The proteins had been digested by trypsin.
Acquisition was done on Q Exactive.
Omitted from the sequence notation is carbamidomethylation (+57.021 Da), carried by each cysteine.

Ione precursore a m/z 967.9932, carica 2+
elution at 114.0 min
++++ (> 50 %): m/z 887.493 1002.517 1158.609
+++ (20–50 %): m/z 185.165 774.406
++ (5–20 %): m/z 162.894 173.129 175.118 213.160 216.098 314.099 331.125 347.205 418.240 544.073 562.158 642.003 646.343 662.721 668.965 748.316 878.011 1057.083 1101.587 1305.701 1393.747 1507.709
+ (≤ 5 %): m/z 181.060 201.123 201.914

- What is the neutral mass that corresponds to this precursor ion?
  Take the m/z, subtract 1.00728, multiply what remains by 2, and you get 1933.972 Da.

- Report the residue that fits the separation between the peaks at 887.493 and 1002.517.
  Between the peaks lies a gap of 115.024, matching aspartate (D), for which the residue mass is 115.027.

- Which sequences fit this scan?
  LVSQDSFGVDLGAVEAATR (prob. 99%)

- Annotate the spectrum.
  * 1002.517 = y10
* 1158.609 = y12
* 887.493 = y9
* 774.406 = y8
* 185.165 = a2
* 418.240 = y4
* 331.125 = int(SQD)
* 1101.587 = y11
* 216.098 = int(SQ)
* 646.343 = y6
* 175.118 = y1
* 213.160 = b2
* 347.205 = y3

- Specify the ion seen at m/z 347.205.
  Ion y3 is the peak at m/z 347.205: the last 3 residues (ATR), charge 1+.

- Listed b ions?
  b2.

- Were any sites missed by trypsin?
  Count: 0.

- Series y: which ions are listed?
  y1, y3, y4, y6, y8, y9, y10, y11 and y12.